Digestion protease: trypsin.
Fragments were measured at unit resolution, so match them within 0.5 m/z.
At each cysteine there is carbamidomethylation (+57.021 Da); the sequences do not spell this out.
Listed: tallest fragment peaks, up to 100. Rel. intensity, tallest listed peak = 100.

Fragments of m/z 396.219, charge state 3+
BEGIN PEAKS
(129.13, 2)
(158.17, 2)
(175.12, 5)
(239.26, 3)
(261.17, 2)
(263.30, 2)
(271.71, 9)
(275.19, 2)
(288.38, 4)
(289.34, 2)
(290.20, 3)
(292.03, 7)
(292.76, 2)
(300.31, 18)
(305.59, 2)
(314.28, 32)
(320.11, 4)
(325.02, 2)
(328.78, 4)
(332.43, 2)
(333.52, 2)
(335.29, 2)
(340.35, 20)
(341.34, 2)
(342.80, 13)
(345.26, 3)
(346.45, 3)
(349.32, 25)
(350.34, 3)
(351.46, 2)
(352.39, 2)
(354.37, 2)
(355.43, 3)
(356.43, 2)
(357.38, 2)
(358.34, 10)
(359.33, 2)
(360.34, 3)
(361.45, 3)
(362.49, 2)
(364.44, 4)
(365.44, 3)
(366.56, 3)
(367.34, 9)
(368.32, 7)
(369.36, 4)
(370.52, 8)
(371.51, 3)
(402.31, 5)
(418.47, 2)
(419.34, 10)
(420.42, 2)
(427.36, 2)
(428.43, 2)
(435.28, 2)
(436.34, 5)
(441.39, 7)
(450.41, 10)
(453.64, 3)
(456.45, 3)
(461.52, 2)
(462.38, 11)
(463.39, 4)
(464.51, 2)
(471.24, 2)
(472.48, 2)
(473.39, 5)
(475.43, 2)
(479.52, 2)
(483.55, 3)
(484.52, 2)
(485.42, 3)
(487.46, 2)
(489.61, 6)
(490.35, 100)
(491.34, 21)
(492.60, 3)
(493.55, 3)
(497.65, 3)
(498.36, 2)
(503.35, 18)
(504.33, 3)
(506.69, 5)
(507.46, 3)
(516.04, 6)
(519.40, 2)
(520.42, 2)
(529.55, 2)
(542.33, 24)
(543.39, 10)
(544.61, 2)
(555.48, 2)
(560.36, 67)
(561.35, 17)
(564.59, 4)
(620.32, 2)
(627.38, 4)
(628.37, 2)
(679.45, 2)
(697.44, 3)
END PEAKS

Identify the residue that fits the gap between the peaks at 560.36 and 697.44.
Spacing 137.08 -> histidine (H), residue mass 137.06.

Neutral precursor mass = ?
The value is 1185.635 Da, the product of (m/z − 1.00728) and 3.

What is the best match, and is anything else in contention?
RYVAHGTNLR
Confidence: very strong, 99%

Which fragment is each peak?
mz,ion
175.12,y1+
503.35,y4+
560.36,y5+
697.44,y6+
349.32,y6++
419.34,b3+
490.35,b4+
627.38,b5+
314.28,b5++
342.80,b6++
450.41,b8++
542.33,y5-H2O+
271.71,y5-H2O++
340.35,y6-H2O++
129.13,a1+
462.38,a4+
420.42,b3+ isotope
491.34,b4+ isotope
504.33,y4+ isotope
543.39,y5-H2O+ isotope
561.35,y5+ isotope
628.37,b5+ isotope

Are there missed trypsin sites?
Count: 1. Location: after R1.

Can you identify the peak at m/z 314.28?
m/z 314.28 is labelled b5++, which refers to the first 5 residues (RYVAH), charge 2+.

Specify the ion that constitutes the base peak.
That's b4+ at m/z 490.35, in other words the first 4 residues (RYVA), charge 1+.

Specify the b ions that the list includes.
b3, b4, b5, b6 and b8.